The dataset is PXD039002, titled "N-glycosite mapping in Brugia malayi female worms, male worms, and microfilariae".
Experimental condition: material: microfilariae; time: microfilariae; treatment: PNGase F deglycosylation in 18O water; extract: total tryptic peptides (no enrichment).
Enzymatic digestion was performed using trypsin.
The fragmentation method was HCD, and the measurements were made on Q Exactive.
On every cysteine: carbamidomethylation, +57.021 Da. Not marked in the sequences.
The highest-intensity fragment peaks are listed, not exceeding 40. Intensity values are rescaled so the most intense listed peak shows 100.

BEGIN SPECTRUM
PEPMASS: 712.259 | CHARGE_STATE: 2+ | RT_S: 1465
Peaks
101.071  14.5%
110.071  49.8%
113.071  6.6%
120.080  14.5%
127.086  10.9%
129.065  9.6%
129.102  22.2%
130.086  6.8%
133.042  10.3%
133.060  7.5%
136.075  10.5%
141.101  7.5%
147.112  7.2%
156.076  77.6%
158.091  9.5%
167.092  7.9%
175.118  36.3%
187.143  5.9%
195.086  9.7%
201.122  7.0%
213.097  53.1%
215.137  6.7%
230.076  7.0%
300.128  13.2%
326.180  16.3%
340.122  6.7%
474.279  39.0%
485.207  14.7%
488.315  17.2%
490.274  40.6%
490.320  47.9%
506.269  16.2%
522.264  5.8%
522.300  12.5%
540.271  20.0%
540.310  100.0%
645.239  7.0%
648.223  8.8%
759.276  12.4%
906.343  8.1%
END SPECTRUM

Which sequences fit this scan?
GAGGDCFNCGQSGH
Confidence: 99%

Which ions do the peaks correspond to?
y1 = 156.08, y2 = 213.10, y3 = 300.13, y5 = 485.21, y6 = 645.24, y7 = 759.28, y8 = 906.34, y12++ = 648.22, b2 = 129.07, y2-H2O = 195.09, b5-H2O = 340.12, a2 = 101.07, a3 = 158.09, internal GGD = 230.08, H immonium = 110.07, F immonium = 120.08, C(cam) immonium = 133.04

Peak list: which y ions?
y1, y2, y3, y5, y6, y7, y8 and y12.

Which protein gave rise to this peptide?
Bm4910 (Bm4910, A0A0K0JGP5), residues 33 to 46.

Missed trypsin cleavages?
There are none.

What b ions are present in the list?
b2.